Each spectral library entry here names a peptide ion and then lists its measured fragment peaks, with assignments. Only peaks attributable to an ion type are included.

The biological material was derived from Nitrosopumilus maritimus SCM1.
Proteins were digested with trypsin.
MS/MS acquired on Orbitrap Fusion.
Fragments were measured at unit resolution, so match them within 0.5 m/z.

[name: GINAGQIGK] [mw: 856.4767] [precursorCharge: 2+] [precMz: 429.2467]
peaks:
| 129.1 | 12 | (y1-18),
| 143.2 | 100 | (a2),
| 147.1 | 4 | (y1),
| 171.1 | 16 | (b2),
| 186.1 | 17 | (y2-18),
| 204.2 | 19 | (y2),
| 257.2 | 6 | (a3),
| 267.2 | 9 | (b3-18),
| 285.2 | 9 | (b3),
| 317.3 | 16 | (y3),
| 445.3 | 3 | (y4),
| 484.3 | 6 | (y5-18),
| 502.3 | 23 | (y5),
| 503.3 | 5 | (y5 isotope),
| 573.4 | 20 | (y6),
| 574.4 | 7 | (y6 isotope),
| 670.4 | 14 | (y7-17),
| 671.4 | 5 | (y7-17 isotope),
| 687.4 | 45 | (y7),
| 688.4 | 19 | (y7 isotope)
Certainty: firm

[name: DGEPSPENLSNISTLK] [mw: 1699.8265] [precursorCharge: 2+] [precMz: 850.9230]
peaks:
| 173.1 | 8 | (b2),
| 260.2 | 5 | (y2),
| 284.1 | 5 | (b3-18),
| 302.1 | 16 | (b3),
| 361.3 | 5 | (y3),
| 448.4 | 19 | (y4),
| 486.2 | 8 | (b5),
| 599.4 | 6 | (y11-18(2+)),
| 608.4 | 100 | (y11(2+)),
| 651.9 | 12 | (y12(2+)),
| 691.4 | 9 | (y13-18(2+)),
| 700.4 | 96 | (y13(2+)),
| 762.5 | 22 | (y7),
| 763.5 | 8 | (y7 isotope),
| 875.6 | 16 | (y8),
| 876.6 | 5 | (y8 isotope),
| 989.7 | 21 | (y9),
| 990.5 | 8 | (y9 isotope),
| 1118.7 | 5 | (y10),
| 1215.7 | 77 | (y11),
| 1216.7 | 27 | (y11 isotope),
| 1302.8 | 14 | (y12),
| 1399.8 | 26 | (y13),
| 1400.8 | 12 | (y13 isotope)
Certainty: firm

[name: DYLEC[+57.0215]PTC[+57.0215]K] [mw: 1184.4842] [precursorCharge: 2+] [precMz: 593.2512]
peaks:
| 129.1 | 10 | (y1-18),
| 136.1 | 10 | (Imm-Y),
| 147.1 | 7 | (y1),
| 251.2 | 100 | (a2),
| 279.1 | 50 | (b2),
| 290.1 | 4 | (y2-17),
| 307.2 | 12 | (y2),
| 333.2 | 5 | (y5(2+)),
| 392.2 | 9 | (b3),
| 408.2 | 6 | (y3),
| 454.2 | 4 | (y7(2+)),
| 487.3 | 8 | (y4-18),
| 505.3 | 44 | (y4),
| 506.3 | 10 | (y4 isotope),
| 647.3 | 6 | (y5-18),
| 648.3 | 10 | (y5-17),
| 665.3 | 43 | (y5),
| 666.3 | 13 | (y5 isotope),
| 776.4 | 13 | (y6-18),
| 794.3 | 52 | (y6),
| 795.3 | 20 | (y6 isotope),
| 907.4 | 43 | (y7),
| 908.4 | 22 | (y7 isotope)
Certainty: firm